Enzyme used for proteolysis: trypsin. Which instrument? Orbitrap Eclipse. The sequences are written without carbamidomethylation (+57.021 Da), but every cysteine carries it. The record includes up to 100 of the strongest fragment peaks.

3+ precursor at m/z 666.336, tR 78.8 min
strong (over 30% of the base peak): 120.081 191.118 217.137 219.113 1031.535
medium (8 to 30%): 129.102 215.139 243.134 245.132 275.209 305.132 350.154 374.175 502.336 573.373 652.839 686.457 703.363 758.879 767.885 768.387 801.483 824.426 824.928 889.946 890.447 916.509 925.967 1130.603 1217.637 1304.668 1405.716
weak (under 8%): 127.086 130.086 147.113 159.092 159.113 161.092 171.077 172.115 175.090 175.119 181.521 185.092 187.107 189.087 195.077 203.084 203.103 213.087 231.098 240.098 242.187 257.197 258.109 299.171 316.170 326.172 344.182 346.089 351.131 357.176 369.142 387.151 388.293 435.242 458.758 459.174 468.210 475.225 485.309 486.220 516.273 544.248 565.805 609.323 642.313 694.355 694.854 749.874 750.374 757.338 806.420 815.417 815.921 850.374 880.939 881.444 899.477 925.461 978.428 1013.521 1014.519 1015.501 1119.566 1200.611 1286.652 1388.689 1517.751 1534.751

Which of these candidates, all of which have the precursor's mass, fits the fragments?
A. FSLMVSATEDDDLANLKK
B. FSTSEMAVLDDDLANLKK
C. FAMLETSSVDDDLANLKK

FAMLETSSVDDDLANLKK, labeled C.

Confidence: confident
Assignments: 147.113: y1, 275.209: y2, 388.293: y3, 502.336: y4, 573.373: y5, 686.457: y6, 801.483: y7, 916.509: y8, 458.758: y8++, 1031.535: y9, 516.273: y9++, 1130.603: y10, 565.805: y10++, 1217.637: y11, 609.323: y11++, 1304.668: y12, 652.839: y12++, 1405.716: y13, 703.363: y13++, 1534.751: y14, 767.885: y14++, 824.426: y15++, 889.946: y16++, 925.461: y17++, 219.113: b2, 350.154: b3, 129.102: y1-H2O, 130.086: y1-NH3, 257.197: y2-H2O, 485.309: y4-NH3, 899.477: y8-NH3, 1013.521: y9-H2O, 1014.519: y9-NH3, 1200.611: y11-NH3, 1286.652: y12-H2O, 1388.689: y13-NH3, 694.355: y13-H2O++, 694.854: y13-NH3++, 758.879: y14-H2O++, 815.417: y15-H2O++, 815.921: y15-NH3++, 880.939: y16-H2O++, 191.118: a2, 159.113: int. SV-CO, 161.092: int. TS-CO, 171.077: int. TS-H2O, 175.090: int. AM-CO, 187.107: int. SV, 189.087: int. TS, 203.084: int. AM, 203.103: int. ET-CO, 213.087: int. ET-H2O, 215.139: int. LE-CO, 217.137: int. ML-CO, 231.098: int. ET, 242.187: int. LK, 243.134: int. LE, 245.132: int. ML, 299.171: int. LAN, 316.170: int. AML, 326.172: int. LET-H2O, 344.182: int. LET, 346.089: int. DDD, 374.175: int. MLE, 459.174: int. DDDL, 475.225: int. MLET, 120.081: immonium F, 768.387: y14++ M+1, 824.928: y15++ M+1, 881.444: y16-H2O++ M+1, 890.447: y16++ M+1, 925.967: y17++ M+1